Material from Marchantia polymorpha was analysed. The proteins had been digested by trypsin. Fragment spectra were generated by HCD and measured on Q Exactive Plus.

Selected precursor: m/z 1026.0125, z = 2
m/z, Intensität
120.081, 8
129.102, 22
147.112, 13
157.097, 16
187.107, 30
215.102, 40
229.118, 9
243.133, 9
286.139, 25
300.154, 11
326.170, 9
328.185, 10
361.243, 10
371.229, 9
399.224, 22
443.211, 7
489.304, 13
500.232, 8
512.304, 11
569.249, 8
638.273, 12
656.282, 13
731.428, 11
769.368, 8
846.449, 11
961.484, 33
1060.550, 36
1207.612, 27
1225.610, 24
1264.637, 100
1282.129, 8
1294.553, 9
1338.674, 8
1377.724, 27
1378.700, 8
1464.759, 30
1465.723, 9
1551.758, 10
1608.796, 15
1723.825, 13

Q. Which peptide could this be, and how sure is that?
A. DVLDGSSLGFVDDLEQTLK (very strong, 99%)

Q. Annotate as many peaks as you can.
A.
120.081,F immonium
129.102,y1-18
147.112,y1
187.107,a2
215.102,b2
229.118,internal LD
243.133,internal LE
286.139,internal LDG
328.185,b3
361.243,y3
443.211,b4
489.304,y4
500.232,b5
569.249,b6-18
656.282,b7-18
731.428,y6
769.368,b8-18
846.449,y7
961.484,y8
1060.550,y9
1207.612,y10
1264.637,y11
1377.724,y12
1464.759,y13
1608.796,y15
1723.825,y16

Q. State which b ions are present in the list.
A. b2, b3, b4 and b5.

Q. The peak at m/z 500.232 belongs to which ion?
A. The peak at m/z 500.232 is b5: the first 5 residues (DVLDG), charge 1+.

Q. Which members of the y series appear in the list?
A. y1, y3, y4, y6, y7, y8, y9, y10, y11, y12, y13, y15 and y16.

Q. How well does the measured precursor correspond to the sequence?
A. With a calculated m/z of 1026.0126, the error comes to -0.1 ppm.